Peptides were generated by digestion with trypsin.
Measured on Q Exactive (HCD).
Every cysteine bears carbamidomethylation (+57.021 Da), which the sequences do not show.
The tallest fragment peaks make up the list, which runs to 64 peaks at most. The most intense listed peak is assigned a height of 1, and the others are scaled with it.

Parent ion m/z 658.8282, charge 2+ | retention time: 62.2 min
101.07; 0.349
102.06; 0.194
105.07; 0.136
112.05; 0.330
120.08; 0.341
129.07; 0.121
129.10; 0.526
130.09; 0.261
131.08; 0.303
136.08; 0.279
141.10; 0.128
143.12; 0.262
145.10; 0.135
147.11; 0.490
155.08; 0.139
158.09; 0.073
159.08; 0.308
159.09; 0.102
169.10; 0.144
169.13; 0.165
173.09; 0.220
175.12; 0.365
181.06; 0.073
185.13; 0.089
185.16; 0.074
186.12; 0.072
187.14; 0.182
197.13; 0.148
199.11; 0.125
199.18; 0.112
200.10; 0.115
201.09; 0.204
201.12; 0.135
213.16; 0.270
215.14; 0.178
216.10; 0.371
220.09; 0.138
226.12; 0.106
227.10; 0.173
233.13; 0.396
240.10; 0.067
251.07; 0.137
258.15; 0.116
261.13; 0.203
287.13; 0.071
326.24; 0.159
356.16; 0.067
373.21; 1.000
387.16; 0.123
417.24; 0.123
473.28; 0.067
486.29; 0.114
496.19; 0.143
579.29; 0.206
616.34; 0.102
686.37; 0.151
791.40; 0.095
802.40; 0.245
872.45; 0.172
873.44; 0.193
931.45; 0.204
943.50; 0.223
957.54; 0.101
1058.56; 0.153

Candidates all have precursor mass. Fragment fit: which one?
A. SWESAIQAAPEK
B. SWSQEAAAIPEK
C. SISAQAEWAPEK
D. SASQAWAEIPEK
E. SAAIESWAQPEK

Candidate D, SASQAWAEIPEK. The b and y ions that match come to 2 for A, 3 for B, 3 for C, 6 for D and 3 for E.

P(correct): 0.99
Fragment matches: [(101.07, "immonium Q"), (102.06, "immonium E"), (129.10, "y1-H2O+"), (130.09, "y1-NH3+"), (131.08, "a2+"), (147.11, "y1+"), (159.08, "b2+"), (159.09, "immonium W"), (258.15, "y2-H2O+"), (287.13, "ASQ internal"), (356.16, "b4-H2O+"), (373.21, "y3+"), (387.16, "WAE internal"), (486.29, "y4+"), (686.37, "y6+"), (872.45, "y7+")]